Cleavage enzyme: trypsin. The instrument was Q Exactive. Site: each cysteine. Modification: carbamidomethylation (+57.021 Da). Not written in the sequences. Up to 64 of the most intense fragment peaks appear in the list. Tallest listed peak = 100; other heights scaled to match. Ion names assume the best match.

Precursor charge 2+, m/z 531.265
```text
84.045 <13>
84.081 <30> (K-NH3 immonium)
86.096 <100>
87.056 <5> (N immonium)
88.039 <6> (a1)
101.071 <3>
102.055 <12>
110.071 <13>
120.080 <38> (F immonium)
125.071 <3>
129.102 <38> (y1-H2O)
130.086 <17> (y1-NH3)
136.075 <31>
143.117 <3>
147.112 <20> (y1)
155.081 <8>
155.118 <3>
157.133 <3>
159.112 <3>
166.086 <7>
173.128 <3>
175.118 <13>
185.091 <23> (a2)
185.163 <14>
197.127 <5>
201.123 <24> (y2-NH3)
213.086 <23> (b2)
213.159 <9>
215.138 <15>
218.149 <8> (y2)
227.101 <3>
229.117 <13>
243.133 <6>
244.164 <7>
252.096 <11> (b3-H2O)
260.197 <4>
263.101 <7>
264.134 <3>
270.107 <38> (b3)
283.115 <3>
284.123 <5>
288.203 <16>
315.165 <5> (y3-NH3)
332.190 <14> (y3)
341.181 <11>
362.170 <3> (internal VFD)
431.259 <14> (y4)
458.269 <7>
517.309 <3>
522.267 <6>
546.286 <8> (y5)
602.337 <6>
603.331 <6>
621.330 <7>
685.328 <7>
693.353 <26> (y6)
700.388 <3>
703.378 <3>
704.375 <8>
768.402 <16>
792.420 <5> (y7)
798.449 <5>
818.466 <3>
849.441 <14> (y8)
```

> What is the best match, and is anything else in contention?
{"DPGVFDVNAK": "secure, 99%"}

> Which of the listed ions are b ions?
b2 and b3.

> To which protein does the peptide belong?
Ras GTPase-activating-like protein IQGAP1,Ras GTPase-activating-like protein IQGAP3,Ras GTPase-activating-like protein IQGAP2 (MEDL_30399, A0A8S3S8P5), residues 1372 to 1381.

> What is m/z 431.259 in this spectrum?
Ion y4 is the peak at m/z 431.259: the last 4 residues (VNAK), charge 1+.